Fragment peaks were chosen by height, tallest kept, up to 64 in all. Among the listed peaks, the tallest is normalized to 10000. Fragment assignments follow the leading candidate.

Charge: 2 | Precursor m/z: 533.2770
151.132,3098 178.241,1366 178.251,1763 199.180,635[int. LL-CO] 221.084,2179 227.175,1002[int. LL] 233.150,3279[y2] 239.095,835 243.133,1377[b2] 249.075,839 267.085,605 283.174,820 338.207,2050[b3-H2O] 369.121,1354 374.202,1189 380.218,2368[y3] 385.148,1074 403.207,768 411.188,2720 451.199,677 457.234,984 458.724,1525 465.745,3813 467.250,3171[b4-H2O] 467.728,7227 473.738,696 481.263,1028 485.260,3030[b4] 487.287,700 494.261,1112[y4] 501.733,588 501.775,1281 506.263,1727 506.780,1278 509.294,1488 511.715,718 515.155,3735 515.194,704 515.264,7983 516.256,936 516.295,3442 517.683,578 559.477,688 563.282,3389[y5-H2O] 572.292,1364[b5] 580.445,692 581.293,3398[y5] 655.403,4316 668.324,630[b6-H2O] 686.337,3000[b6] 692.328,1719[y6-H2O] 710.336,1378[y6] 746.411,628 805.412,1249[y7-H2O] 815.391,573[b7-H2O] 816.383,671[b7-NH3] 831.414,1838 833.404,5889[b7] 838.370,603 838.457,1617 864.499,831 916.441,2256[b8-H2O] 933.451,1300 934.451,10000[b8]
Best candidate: ELLESNFTL, firm
Formula: C48H76N10O17; Monoisotopic mass: 1064.5390 Da; Precursor error: +0.4 ppm; Intensity explained: 43%; Cleavages seen: 7 of 8; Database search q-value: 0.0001; Protein match: PAT complex subunit CCDC47 (CCDC47, Q96A33); Stretches of unproven order: E1-L2

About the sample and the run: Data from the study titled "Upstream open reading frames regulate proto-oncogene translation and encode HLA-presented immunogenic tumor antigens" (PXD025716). In terms of species, the sample is from Homo sapiens. The sample: material: CD34-enriched hematopoietic progenitor cells from mobilized blood; clinical group: benign (no hematological malignancy); extract: HLA class I peptides (W6/32 immunoaffinity); method: nano-LC-MS/MS, Orbitrap Fusion Lumos, CID, positive. No protease digestion was performed before the peptides were measured. Fragmentation type: CID.